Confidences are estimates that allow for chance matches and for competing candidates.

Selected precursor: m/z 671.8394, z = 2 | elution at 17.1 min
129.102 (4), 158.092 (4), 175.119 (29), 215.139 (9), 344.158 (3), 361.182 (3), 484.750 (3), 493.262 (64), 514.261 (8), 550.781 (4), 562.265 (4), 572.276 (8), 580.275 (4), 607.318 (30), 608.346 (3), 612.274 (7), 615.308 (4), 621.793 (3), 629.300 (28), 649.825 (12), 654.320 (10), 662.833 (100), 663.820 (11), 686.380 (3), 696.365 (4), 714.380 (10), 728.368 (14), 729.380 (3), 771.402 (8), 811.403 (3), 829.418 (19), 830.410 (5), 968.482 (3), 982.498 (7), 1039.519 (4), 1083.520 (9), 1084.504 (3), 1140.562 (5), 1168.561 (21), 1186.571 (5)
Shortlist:
1) ELDRTVGPNGER, 99%
PTMs: none | Chemical formula: C54H91N19O21 | Theoretical neutral mass: 1341.6637 Da | Explained intensity: 86% | Cleavages seen: 10 of 11 | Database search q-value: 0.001 | Protein match: Type II and III secretion system protein (Amuc_1098, B2UR39) | Specificity: one end was not made by the enzyme | Residues the ladder does not order: P8-N9
Ion assignments: 158.092 [y1-NH3], 175.119 [y1], 215.139 [a2], 344.158 [y3-NH3], 361.182 [y3], 484.750 [y9-NH3(2+)], 493.262 [y9(2+)], 514.261 [b4], 550.781 [y10(2+)], 572.276 [y5], 607.318 [y11(2+)], 612.274 [y6-NH3], 615.308 [b5], 629.300 [y6], 662.833 [p-H2O(2+)], 686.380 [a6], 696.365 [b6-H2O], 714.380 [b6], 728.368 [y7], 771.402 [b7], 811.403 [y8-H2O], 829.418 [y8], 968.482 [y9-NH3], 982.498 [b9], 1039.519 [b10], 1083.520 [y10-NH3], 1140.562 [a11], 1168.561 [b11]

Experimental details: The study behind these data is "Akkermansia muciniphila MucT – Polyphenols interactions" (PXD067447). The sample was obtained from Akkermansia muciniphila ATCC BAA-835. Sample details: strain: MucT (ATCC BAA-835); material: cells; medium: basal medium; treatment: vehicle control; time: 12 h. Digestion was done with trypsin. MS/MS on Orbitrap Exploris 480, fragmentation by HCD.